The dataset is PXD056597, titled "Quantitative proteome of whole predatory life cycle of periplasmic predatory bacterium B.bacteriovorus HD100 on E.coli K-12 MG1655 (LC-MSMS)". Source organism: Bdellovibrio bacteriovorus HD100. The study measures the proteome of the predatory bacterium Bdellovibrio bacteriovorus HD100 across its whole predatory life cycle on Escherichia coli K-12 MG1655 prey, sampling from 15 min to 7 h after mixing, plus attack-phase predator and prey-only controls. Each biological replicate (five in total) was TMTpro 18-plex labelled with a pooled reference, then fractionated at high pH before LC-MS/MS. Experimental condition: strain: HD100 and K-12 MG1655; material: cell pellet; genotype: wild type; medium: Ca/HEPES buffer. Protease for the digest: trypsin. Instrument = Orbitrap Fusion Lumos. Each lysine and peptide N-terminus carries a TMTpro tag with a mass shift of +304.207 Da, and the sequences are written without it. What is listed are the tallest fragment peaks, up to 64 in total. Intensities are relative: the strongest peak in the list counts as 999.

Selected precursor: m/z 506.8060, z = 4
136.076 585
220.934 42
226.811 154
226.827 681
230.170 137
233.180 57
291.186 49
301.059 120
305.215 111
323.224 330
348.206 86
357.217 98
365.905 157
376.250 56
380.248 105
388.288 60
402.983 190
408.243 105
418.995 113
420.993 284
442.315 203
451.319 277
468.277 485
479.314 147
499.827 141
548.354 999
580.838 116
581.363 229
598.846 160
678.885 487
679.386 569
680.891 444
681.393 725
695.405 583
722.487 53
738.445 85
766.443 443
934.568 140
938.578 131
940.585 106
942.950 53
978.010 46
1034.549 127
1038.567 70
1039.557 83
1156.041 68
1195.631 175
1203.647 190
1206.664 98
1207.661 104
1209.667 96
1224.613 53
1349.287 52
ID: YLNAYPDKK - confident, 99%
Chemical formula: C76[13C]21H153N15[15N]6O24
Precursor error: +1.2 ppm
Bonds covered: 8 of 8
Protein: Fused isobutyryl-CoA mutase (icmF, Q6MLZ8)
Position in protein: 221-229
Neutral mass: 2023.195 Da
Residues the ladder does not order: none
Ions assigned: 136.08 [imm(Y)]; 305.22 [whole tag]; 365.91 [y4 3+]; 442.32 [y2 2+]; 451.32 [y1]; 468.28 [b1]; 499.83 [y3 2+]; 548.35 [y4 2+]; 581.36 [b2]; 695.41 [b3]; 738.45 [a4]; 766.44 [b4]